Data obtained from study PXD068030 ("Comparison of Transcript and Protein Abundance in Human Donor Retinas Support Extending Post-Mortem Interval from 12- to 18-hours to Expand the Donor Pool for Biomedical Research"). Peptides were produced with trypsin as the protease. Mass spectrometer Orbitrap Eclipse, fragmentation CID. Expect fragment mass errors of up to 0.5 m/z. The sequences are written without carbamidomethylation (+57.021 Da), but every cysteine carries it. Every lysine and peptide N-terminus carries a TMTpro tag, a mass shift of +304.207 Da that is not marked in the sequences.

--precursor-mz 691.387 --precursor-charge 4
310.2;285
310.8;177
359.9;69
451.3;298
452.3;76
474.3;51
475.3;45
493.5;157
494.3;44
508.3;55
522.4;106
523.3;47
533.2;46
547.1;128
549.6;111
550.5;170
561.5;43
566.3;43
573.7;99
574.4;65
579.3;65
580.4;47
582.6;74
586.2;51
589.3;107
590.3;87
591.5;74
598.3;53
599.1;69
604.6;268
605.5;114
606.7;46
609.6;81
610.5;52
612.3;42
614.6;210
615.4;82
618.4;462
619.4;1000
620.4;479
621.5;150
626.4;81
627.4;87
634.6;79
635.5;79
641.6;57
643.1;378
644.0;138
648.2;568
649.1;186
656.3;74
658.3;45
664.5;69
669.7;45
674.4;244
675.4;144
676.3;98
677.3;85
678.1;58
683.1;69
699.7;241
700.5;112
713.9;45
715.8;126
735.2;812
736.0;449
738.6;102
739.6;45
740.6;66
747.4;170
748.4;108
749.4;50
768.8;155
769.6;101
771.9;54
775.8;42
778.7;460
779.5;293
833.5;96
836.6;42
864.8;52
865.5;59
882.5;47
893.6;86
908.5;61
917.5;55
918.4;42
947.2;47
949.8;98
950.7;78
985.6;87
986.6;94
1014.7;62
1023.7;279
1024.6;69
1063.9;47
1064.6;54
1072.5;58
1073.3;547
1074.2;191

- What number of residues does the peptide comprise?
  21 residues.

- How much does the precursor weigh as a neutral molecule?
  Evaluating 4 × (m/z − 1.00728) gives 2761.519 Da.

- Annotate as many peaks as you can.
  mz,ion
451.3,y1
522.4,y2
619.4,y3
310.2,y3^2
865.5,y5
547.1,y8^2
604.6,y9^2
648.2,y10^2
768.8,y13^2
985.6,b6
643.1,b9^2
699.7,b10^2
735.2,b11^2
778.7,b12^2
949.8,b16^2
658.3,a3
523.3,y2 13C
620.4,y3 13C

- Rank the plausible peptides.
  {"FFSEAVIEGLASDGGLFVPAK": "99%"}

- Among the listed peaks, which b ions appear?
  b6, b9, b10, b11, b12 and b16.

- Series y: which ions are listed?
  y1, y2, y3, y5, y8, y9, y10 and y13.

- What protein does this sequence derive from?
  Threonine synthase-like 1 (THNSL1, Q8IYQ7), residues 250 to 270.

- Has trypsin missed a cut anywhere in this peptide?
  There are none.